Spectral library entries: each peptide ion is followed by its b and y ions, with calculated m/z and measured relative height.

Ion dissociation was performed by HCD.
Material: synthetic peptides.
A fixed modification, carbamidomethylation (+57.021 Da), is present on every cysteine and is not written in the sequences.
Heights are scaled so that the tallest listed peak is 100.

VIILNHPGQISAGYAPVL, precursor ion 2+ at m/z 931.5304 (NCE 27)
132.102 1 y1
213.160 7 b2
231.170 7 y2
326.244 5 b3
328.223 100 y3
399.260 19 y4
439.328 1 b4
486.785 1 b9^2
543.327 1 b10^2
553.371 1 b5
562.324 1 y5
586.843 2 b11^2
622.362 1 b12^2
650.872 11 b13^2
655.349 1 y13^2
690.430 10 b6
732.404 4 b14^2
767.922 3 b15^2
777.414 1 y8
816.449 3 b16^2
844.504 1 b8
865.983 1 b17^2
972.562 6 b9
1085.647 11 b10
1172.679 5 b11
1243.716 6 b12
1300.737 11 b13
1309.690 1 y13
1423.733 1 y14
1463.801 22 b14
1534.838 63 b15
1536.817 1 y15
1649.901 1 y16

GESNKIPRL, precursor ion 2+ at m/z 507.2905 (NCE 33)
132.102 1 y1
187.071 29 b2
274.103 7 b3
288.203 4 y2
313.721 5 y5^2
370.742 9 y6^2
385.256 100 y3
388.146 3 b4
414.259 35 y7^2
441.743 7 b8^2
478.780 5 y8^2
498.340 60 y4
516.241 3 b5
626.435 32 y5
629.325 14 b6
740.478 18 y6
827.510 32 y7

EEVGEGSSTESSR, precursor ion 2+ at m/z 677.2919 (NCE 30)
175.119 6 y1
259.092 44 b2
262.151 5 y2
349.183 9 y3
358.161 7 b3
478.226 10 y4
498.715 5 y10^2
548.249 23 y11^2
579.273 8 y5
612.771 5 y12^2
666.305 27 y6
753.337 26 y7
810.359 93 y8
939.401 21 y9
996.423 100 y10
1095.491 28 y11

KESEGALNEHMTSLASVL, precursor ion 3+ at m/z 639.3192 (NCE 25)
132.102 70 y1
231.170 17 y2
664.301 9 b12^2
707.817 26 b13^2
764.359 40 b14^2
799.878 51 b15^2
843.394 100 b16^2
892.928 35 b17^2

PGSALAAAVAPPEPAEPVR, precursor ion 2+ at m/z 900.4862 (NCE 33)
155.081 3 b2
175.119 2 y1
242.114 8 b3
313.151 20 b4
371.240 10 y3
426.235 15 b5
496.264 1 y9^2
497.272 17 b6
500.283 1 y4
568.309 19 b7
639.346 27 b8
668.373 21 y6
738.414 13 b9
797.415 2 y7
809.452 10 b10
894.468 6 y8
991.521 100 y9
1062.558 47 y10
1161.626 23 y11
1232.663 24 y12
1303.700 19 y13
1374.738 15 y14
1487.822 3 y15

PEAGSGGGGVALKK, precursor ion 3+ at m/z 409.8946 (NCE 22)
147.113 11 y1
227.103 33 b2
230.168 12 y4^2
275.208 10 y2
279.702 13 y5^2
298.140 8 b3
308.213 16 y6^2
336.724 25 y7^2
355.161 2 b4
365.235 16 y8^2
388.292 15 y3
393.745 11 y9^2
437.261 9 y10^2
442.193 3 b5
459.329 77 y4
465.772 19 y11^2
499.215 6 b6
501.291 100 y12^2
541.285 1 b13^2
556.236 5 b7
558.397 8 y5
565.812 42 y13^2
613.258 3 b8
615.419 7 y6
670.279 30 b9
672.440 5 y7
729.462 3 y8
769.348 5 b10
786.483 2 y9
840.385 3 b11
873.515 1 y10
930.537 1 y11
953.469 3 b12

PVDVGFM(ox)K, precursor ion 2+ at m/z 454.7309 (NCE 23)
147.113 4 y1
197.128 40 b2
294.148 3 y2
312.155 18 b3
406.205 1 y7^2
411.224 7 b4
441.217 2 y3
468.245 1 b5
498.238 16 y4
597.307 17 y5
615.314 3 b6
712.333 100 y6
762.349 3 b7
811.402 27 y7

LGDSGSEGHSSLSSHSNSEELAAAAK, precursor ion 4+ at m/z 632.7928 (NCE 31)
145.097 9 y3^2
147.113 100 y1
171.113 74 b2
216.134 18 y5^2
218.150 66 y2
286.140 31 b3
289.187 39 y3
360.224 33 y4
431.261 21 y5
544.345 11 y6
576.247 9 b18^3
614.302 14 y12^2
628.301 9 y19^3
657.818 11 y13^2
673.388 23 y7
701.334 13 y14^2
719.333 27 y22^3
748.344 47 y23^3
786.686 13 y24^3
801.392 8 y16^2
802.430 22 y8
805.693 56 y25^3
844.908 28 y17^2
889.463 22 y9
913.437 15 y18^2
927.380 14 b10
928.388 13 b19^2
941.948 10 y19^2
992.909 10 b20^2
1003.505 23 y10
1090.537 32 y11

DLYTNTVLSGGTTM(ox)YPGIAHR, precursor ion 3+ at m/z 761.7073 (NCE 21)
175.119 2 y1
229.118 40 b2
312.178 2 y2
325.690 6 y6^2
383.215 4 y3
392.182 23 b3
407.222 2 y7^2
480.740 1 y8^2
493.229 13 b4
531.263 3 y9^2
553.320 1 y5
581.787 1 y10^2
607.272 2 b5
610.298 3 y11^2
638.809 18 y12^2
650.373 13 y6
682.325 26 y13^2
708.320 8 b6
738.867 66 y14^2
788.401 29 y15^2
807.388 5 b7
813.437 4 y7
838.925 28 y16^2
895.946 49 y17^2
920.472 2 b8
946.470 100 y18^2
960.472 2 y8
1007.504 2 b9
1028.002 80 y19^2
1061.520 1 y9
1276.610 1 y12
1363.642 2 y13
1476.726 1 y14

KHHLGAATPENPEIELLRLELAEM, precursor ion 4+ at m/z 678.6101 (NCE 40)
150.058 100 y1
266.161 9 b2
279.101 9 y2
350.138 27 y3
358.204 5 b7^2
403.220 10 b3
408.727 17 b8^2
457.254 4 b9^2
463.222 4 y4
516.304 13 b4
521.775 15 b10^2
578.797 40 b11^2
627.323 7 b12^2
644.363 11 b6
691.844 13 b13^2
715.400 17 b7
748.386 3 b14^2
816.448 41 b8
861.450 7 y7
948.493 4 y16^2
974.534 8 y8
1004.042 4 b18^2
1042.543 10 b10
1125.105 5 b20^2
1156.586 18 b11
1216.661 5 y10